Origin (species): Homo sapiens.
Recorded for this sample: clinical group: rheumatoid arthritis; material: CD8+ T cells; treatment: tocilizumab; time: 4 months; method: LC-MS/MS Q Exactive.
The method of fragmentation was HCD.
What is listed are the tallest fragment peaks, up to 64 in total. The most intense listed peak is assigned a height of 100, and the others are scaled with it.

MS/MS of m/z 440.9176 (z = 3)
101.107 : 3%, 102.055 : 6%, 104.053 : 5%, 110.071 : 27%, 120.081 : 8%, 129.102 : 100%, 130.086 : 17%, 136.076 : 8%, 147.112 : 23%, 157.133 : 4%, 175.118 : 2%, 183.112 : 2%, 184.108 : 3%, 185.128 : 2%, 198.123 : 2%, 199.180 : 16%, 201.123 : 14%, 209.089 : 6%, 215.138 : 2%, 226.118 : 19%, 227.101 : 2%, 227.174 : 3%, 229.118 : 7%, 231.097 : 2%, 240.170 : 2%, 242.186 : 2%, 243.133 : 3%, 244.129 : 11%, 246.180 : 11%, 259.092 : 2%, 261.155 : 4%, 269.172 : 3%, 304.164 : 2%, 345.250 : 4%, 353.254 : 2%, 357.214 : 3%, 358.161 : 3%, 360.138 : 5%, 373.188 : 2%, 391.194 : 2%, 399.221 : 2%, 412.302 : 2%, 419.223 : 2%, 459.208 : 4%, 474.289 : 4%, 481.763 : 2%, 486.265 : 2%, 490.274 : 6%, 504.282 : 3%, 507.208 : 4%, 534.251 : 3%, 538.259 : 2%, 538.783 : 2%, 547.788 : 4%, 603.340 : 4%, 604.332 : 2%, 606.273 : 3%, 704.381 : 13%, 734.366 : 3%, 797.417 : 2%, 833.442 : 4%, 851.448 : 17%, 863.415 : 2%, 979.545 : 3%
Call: ILDKFTEEVVK [0.99]
Mods: none; Precursor error: -2.0 ppm; Cleavages seen: 10 of 10; Species: Homo sapiens; Precursor neutral mass: 1319.731 Da; Residues the ladder does not order: none
Fragment matches:
m/z 147.112: y(1)
m/z 246.180: y(2)
m/z 345.250: y(3)
m/z 474.289: y(4)
m/z 603.340: y(5)
m/z 704.381: y(6)
m/z 851.448: y(7)
m/z 979.545: y(8)
m/z 490.274: y(8)^2+
m/z 547.788: y(9)^2+
m/z 604.332: y(10)^2+
m/z 227.174: b(2)
m/z 129.102: y(1)-H2O
m/z 130.086: y(1)-NH3
m/z 833.442: y(7)-H2O
m/z 481.763: y(8)-NH3^2+
m/z 538.783: y(9)-H2O^2+
m/z 199.180: a(2)
m/z 357.214: internal LDK
m/z 358.161: internal EEV
m/z 360.138: internal TEE
m/z 391.194: internal DKF
m/z 459.208: internal TEEV
m/z 504.282: internal LDKF
m/z 507.208: internal FTEE
m/z 101.107: imm. K
m/z 102.055: imm. E
m/z 120.081: imm. F